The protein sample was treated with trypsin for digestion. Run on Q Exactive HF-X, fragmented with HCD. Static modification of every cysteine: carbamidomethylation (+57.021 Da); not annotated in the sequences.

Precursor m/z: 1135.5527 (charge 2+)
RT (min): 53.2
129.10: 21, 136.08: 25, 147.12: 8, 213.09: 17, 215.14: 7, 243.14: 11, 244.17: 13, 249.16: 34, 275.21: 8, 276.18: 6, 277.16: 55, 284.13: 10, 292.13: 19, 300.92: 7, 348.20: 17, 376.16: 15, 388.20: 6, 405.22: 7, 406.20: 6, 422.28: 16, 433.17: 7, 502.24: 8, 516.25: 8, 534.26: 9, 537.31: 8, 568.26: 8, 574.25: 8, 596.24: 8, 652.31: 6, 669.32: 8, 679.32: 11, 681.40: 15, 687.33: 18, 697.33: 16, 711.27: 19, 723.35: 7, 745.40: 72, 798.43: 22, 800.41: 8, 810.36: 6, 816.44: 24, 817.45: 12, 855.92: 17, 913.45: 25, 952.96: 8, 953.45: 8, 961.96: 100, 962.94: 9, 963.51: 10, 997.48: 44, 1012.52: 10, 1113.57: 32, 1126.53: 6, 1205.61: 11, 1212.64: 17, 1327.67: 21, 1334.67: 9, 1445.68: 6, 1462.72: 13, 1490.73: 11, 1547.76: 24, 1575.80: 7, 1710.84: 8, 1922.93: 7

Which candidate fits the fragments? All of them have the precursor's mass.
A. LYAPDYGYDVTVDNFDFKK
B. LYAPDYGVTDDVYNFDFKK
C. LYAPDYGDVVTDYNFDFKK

Candidate A.

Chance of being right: 99%
Assignments: y1-H2O = 129.10, imm Y = 136.08, y1 = 147.12, int PD = 213.09, a2 = 249.16, y2 = 275.21, int FK = 276.18, b2 = 277.16, int APD = 284.13, b3 = 348.20, int PDY = 376.16, y3 = 422.28, y4 = 537.31, int PDYGY = 596.24, int PDYGYD = 711.27, b6 = 723.35, y6 = 798.43, y14^2 = 855.92, y7 = 913.45, y16-H2O^2 = 952.96, y16-NH3^2 = 953.45, y16^2 = 961.96, y17^2 = 997.48, y8 = 1012.52, y9 = 1113.57, y10 = 1212.64, y11 = 1327.67, y12 = 1490.73, y13 = 1547.76, y14 = 1710.84